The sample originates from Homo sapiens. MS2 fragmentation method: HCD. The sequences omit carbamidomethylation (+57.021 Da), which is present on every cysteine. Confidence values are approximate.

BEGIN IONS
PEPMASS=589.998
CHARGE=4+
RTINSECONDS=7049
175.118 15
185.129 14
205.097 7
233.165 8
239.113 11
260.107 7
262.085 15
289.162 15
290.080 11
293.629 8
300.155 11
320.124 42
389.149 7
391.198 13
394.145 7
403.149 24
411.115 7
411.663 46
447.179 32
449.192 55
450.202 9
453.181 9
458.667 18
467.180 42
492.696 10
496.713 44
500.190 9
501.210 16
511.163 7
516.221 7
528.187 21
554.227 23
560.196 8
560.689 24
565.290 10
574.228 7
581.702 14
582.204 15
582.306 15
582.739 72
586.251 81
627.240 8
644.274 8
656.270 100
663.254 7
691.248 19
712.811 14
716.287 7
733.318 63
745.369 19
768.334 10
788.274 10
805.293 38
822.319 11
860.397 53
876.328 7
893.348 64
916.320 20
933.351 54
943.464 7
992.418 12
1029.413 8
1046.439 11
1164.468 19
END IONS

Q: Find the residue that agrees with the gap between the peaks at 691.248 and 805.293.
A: The spacing comes out at 114.045. That corresponds to asparagine (N), residue mass 114.043.

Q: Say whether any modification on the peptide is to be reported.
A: Modifications to report: none.

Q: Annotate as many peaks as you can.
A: 175.118 (y1), 205.097 (int(FG)), 239.113 (int(TH)), 260.107 (int(VC)), 262.085 (a2), 289.162 (y2), 290.080 (b2), 293.629 (y4^2), 320.124 (int(FGD)), 394.145 (b6-H2O^2), 403.149 (b6^2), 447.179 (y6^2), 449.192 (y3), 458.667 (b7-NH3^2), 467.180 (b7^2), 496.713 (y7^2), 500.190 (a4), 516.221 (int(THYN)), 528.187 (b4), 554.227 (y8^2), 574.228 (y9-NH3^2), 582.739 (y9^2), 586.251 (y4), 656.270 (y10^2), 663.254 (a5), 691.248 (b5), 712.811 (y11^2), 716.287 (y5-NH3), 733.318 (y5), 768.334 (y12-NH3^2), 788.274 (b6-NH3), 805.293 (b6), 876.328 (y6-NH3), 893.348 (y6), 916.320 (b7-NH3), 933.351 (b7), 992.418 (y7), 1029.413 (b8-NH3), 1046.439 (b8), 1164.468 (y9)

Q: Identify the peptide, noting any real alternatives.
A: CETHYNQLFGDVCFHCNR
Estimated confidence: near certain, 99%
Alternatives: nothing close

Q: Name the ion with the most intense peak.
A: The ion observed at m/z 656.270 is y10^2. It represents the last 10 residues (FGDVCFHCNR), charge 2+.

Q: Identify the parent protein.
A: LIM and senescent cell antigen-like-containing domain protein 1 (LIMS1, P48059), residues 240 to 257.

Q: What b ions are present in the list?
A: b2, b4, b5, b6, b7 and b8.

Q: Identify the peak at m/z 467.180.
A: The identity of the m/z 467.180 peak is b7^2: the first 7 residues (CETHYNQ), charge 2+.